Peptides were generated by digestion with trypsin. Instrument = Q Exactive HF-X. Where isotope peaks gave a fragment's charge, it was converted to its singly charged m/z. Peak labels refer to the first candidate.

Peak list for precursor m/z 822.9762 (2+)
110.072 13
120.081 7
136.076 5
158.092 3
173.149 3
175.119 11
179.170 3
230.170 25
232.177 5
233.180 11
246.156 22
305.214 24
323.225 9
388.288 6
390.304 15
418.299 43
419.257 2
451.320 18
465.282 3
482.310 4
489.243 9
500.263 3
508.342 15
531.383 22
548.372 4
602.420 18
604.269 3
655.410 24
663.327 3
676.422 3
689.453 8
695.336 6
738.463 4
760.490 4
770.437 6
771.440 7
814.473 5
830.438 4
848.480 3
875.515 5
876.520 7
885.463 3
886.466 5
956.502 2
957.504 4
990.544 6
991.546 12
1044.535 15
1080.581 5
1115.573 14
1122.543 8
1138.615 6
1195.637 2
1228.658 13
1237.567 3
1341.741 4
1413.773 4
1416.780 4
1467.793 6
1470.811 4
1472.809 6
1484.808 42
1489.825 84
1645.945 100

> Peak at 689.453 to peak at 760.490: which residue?
Subtraction gives 71.037, which matches the residue mass of alanine (A) (71.037).

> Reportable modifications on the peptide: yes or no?
Yes. On the peptide: a TMTpro tag on the N-terminus and a TMTpro tag on K10.

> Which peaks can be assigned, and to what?
451.320 y1 +K(+304.21)
508.342 y2 +G
655.410 y3 +F
770.437 y4 +D
885.463 y5 +D
956.502 y6 +A
418.299 b1 +(+304.21)-L
531.383 b2 +L
602.420 b3 +A
689.453 b4 +S
760.490 b5 +A
875.515 b6 +D
990.544 b7 +D
390.304 a1
120.081 immonium F
305.214 intact tag

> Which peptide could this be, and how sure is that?
(+304.21)-LLASADDFGK(+304.21)
Confidence in the match: very strong
Other contenders: none

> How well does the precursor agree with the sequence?
Calc. m/z 822.9763, error -0.1 ppm.

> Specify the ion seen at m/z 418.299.
m/z: 418.299 | Ion: b1 | Description: the first residue (L), charge 1+

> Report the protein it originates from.
Echinoderm microtubule-associated protein-like 2 (EML2, A0A9F5J061), residues 867 to 876.